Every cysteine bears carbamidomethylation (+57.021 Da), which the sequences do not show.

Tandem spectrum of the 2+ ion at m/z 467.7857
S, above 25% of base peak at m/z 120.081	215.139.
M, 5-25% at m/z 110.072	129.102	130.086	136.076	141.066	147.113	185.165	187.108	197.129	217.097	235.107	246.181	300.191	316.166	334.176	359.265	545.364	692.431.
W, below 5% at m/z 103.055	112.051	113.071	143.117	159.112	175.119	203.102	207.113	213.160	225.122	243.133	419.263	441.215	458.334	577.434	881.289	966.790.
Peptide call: ELFSVIVK (0.99)
Mods: none | Molecular formula: C45H75N9O12 | Monoisotopic mass: 933.5535 Da | Cleavages seen: 6 of 7 | Observed mass: 933.557 Da
Identified fragments:
120.081: imm. F
129.102: y1-H2O
130.086: y1-NH3
147.113: y1
159.112: int SV-CO
185.165: int VI-CO
187.108: int SV
207.113: int FS-CO
213.160: int VI
215.139: a2
217.097: int FS-H2O
225.122: b2-H2O
235.107: int FS
243.133: b2
246.181: y2
300.191: int SVI
316.166: int FSV-H2O
334.176: int FSV
359.265: y3
458.334: y4
545.364: y5
692.431: y6

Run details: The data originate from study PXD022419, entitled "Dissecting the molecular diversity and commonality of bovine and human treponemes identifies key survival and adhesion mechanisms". Sample details: organism: Treponema pedis; material: cell pellet. Cleaved with trypsin. Data were collected on Q Exactive.